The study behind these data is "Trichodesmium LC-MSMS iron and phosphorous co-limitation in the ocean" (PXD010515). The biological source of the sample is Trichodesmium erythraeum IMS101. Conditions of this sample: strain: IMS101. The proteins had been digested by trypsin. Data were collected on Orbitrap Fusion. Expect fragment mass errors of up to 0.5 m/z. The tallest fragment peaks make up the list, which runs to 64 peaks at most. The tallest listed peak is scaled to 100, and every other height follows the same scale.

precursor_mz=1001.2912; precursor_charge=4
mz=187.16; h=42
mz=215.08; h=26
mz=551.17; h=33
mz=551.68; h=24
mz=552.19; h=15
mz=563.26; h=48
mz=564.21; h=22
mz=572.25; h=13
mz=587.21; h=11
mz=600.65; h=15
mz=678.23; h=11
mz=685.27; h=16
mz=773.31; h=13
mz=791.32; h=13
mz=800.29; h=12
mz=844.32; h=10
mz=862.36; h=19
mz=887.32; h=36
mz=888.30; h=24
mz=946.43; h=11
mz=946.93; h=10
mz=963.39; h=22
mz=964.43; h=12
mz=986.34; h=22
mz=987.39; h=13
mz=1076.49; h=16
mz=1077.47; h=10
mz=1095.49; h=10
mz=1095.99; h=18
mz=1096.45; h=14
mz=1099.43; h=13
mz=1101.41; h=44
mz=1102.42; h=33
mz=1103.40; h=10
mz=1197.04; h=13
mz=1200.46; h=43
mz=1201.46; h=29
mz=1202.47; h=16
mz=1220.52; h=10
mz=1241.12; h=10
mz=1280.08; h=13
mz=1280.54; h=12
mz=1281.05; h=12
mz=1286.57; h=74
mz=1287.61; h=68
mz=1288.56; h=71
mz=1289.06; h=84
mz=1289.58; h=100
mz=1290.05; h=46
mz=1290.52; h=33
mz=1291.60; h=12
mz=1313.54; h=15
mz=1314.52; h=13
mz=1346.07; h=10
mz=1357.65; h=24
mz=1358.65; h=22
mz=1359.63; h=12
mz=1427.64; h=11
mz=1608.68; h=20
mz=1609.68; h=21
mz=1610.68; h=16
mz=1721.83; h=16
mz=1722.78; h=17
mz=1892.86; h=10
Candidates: {"TIWDKEAQEVILPSTTGQLGILGGHAPLLTALDTGVMR": "99%"}
Mods: none | Molecular formula: C178H293N47O55S | Calculated mass: 4001.1296 Da | Share of listed intensity explained: 57% | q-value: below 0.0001 | Taxon: Trichodesmium erythraeum | Measured neutral mass: 4001.136 Da | Residues the ladder does not order: T1-I2, W3-E6, Q8-E9, P13-S14, G17-L19, G20-I21, G23-H25, P27-L28, T34-R38
Assignments: 1289.06 = y26++ | 1286.57 = y12+ | 1287.61 = y12+ M+1 | 563.26 = y5+ | 1101.41 = b9+ | 1200.46 = b10+ | 187.16 = a2+ | 551.17 = b9++ | 1102.42 = b9+ M+1 | 1201.46 = b10+ M+1 | 215.08 = b2+ | 1357.65 = y13+ | 564.21 = y5+ M+1 | 963.39 = y9+ | 1609.68 = y16+ M+1 | 1608.68 = y16+ | 862.36 = y8+ | 1095.99 = y22++ | 1722.78 = y17+ M+1 | 1721.83 = y17+ | 1076.49 = y10+ | 1313.54 = b11+ | 600.65 = b10++ | 791.32 = y7+ | 1197.04 = y24++ | 1280.08 = y26-NH3++ or y26-H2O++ | 1314.52 = b11+ M+1 | 773.31 = b6+ | 964.43 = y9+ M+1 | 946.43 = y19++ | 678.23 = y6+ | 1077.47 = y10+ M+1 | 844.32 = b7+